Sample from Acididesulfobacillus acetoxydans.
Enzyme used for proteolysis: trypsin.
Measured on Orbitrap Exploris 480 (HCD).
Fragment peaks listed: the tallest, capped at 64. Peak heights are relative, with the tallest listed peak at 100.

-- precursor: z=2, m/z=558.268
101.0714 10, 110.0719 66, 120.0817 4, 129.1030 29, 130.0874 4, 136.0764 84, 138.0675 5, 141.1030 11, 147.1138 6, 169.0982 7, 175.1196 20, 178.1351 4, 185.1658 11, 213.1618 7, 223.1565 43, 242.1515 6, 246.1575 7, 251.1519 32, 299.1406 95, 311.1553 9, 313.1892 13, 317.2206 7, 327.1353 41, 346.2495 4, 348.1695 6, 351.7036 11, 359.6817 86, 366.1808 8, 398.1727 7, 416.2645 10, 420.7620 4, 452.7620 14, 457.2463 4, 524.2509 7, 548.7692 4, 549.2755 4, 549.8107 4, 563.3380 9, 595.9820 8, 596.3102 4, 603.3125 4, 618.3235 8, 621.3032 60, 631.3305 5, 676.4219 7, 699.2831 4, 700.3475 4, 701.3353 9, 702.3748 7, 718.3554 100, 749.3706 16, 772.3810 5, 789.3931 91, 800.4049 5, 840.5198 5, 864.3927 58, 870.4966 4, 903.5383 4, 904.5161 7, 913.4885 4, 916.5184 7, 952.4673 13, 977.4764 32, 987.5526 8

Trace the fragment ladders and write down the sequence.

The 2+ precursor ion, m/z 558.268, has neutral mass 1114.521 Da.

Beginning at water plus a proton (19.018), read the y ions from the C-terminus:
y1 175.1196: +156.1018 = R
y? 524.2509: +349.1313 = a gap that fits W + Y (order open)
y? 621.3032: +97.0523 = P
y? 718.3554: +97.0522 = P
y? 789.3931: +71.0377 = A
Gap between the last y ion and the whole peptide (MH+): 326.14 = a mass that would fit Y + Y

b-ion ladder, read starting at the N-terminus, from a single proton (1.007):
b2 327.1353: +326.1280 = a mass that would fit Y + Y
b3 398.1727: +71.0374 = A

Putting the steps together: (326.1280 Da)APP(349.1313 Da)R. This is not a full sequence.

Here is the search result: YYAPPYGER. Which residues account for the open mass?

Gap 326.1280 -> YY (326.127)
Gap 349.1313 -> YGE (349.127)
Calculated mass 1114.508 Da; observed 1114.521 Da.

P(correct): 99%
Ion assignments:
* 175.12 = y(1)
* 524.25 = y(4)
* 621.30 = y(5)
* 311.16 = y(5)²⁺
* 718.36 = y(6)
* 359.68 = y(6)²⁺
* 789.39 = y(7)
* 327.14 = b(2)
* 398.17 = b(3)
* 700.35 = y(6)-H2O
* 701.34 = y(6)-NH3
* 299.14 = a(2)
* 141.10 = int(AP-CO)
* 169.10 = int(AP)
* 136.08 = immonium Y
Another precursor seems to contribute: HLDMSDLQR (2+), giving b(2) 251.15, b(3) 366.18, y(3) 416.26, y(5) 618.32, b(6) 699.28, y(6) 749.37, y(7) 864.39, y(8) 977.48